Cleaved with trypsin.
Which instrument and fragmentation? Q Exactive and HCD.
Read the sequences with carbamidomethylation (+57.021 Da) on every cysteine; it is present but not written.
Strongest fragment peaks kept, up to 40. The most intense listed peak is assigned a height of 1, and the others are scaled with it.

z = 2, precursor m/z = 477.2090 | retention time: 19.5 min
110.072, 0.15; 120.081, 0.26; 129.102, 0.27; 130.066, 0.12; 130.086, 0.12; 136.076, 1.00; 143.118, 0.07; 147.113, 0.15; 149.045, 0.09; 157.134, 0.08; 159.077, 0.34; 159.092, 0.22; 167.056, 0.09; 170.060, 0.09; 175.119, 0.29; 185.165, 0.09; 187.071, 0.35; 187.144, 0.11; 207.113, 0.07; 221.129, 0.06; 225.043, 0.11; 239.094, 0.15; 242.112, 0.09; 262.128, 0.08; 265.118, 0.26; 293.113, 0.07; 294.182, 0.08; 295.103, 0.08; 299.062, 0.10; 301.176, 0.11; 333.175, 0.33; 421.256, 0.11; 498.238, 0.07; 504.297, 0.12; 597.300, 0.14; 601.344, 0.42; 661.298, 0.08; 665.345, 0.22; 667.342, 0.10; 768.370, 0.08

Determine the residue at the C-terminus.
K = lysine.

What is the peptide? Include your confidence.
YEYGM(ox)FK
Confidence: fairly high, 95%
Close rivals: none close

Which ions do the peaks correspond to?
immonium Y (136.076); y1-H2O (129.102); immonium F (120.081); a2 (265.118); y1 (147.113); y5-CH4SO (597.300); y1-NH3 (130.086); y2 (294.182); y5 (661.298); b2 (293.113); y4 (498.238)

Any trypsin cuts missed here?
Zero missed sites.

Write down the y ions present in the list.
y1, y2, y4 and y5.